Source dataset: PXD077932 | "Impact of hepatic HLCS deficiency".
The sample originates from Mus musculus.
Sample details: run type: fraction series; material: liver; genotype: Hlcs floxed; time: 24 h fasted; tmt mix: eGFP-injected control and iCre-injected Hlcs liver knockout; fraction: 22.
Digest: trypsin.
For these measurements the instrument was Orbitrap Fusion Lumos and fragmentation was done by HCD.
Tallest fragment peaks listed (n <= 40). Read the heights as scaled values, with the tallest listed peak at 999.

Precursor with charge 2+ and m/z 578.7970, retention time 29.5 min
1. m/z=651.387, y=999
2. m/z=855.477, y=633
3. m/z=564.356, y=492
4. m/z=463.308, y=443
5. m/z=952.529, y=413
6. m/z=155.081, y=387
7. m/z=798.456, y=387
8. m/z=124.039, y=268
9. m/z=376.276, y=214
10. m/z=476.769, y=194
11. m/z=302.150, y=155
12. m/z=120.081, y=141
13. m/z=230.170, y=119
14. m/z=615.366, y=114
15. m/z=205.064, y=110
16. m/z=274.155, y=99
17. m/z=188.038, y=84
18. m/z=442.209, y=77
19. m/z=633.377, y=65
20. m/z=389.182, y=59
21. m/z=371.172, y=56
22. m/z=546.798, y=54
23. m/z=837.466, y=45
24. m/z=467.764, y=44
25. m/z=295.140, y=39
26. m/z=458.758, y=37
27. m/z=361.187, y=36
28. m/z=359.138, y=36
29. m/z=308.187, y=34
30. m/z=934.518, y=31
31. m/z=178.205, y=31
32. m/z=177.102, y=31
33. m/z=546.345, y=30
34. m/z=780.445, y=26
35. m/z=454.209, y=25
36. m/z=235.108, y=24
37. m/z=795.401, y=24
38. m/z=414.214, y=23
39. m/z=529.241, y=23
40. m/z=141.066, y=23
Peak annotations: 651.387 y4 | 855.477 y6 | 564.356 y3 | 463.308 y2 | 952.529 y7 | 155.081 internal PG | 798.456 y5 | 376.276 y1 | 476.769 y7++ | 302.150 internal PGF | 120.081 imm. F | 230.170 tag ion | 205.064 b2 | 442.209 b5-CH4SO | 633.377 y4-H2O | 389.182 internal PGFS | 546.798 parent-CH4SO++ | 837.466 y6-H2O | 467.764 y7-H2O++ | 295.140 b4-CH4SO | 359.138 b4 | 934.518 y7-H2O | 546.345 y3-H2O | 780.445 y5-H2O | 235.108 internal FS | 529.241 b6-CH4SO | 141.066 b2-CH4SO
Match: GM[Oxidation]PGFSTSK[TMT6plex], probability 99%
PTMs: oxidation on M2 and a TMT 6/10/11-plex tag on K9 | Chemical formula: C47[13C]4H82N11[15N]O16S | Mass error: -0.2 ppm | Matched intensity: 86% | Bonds covered: 7 of 8 | Source protein: Isovaleryl-CoA dehydrogenase, mitochondrial (Ivd, Q9JHI5) | Protein positions: 231-239 | Neutral mass: 1155.579 Da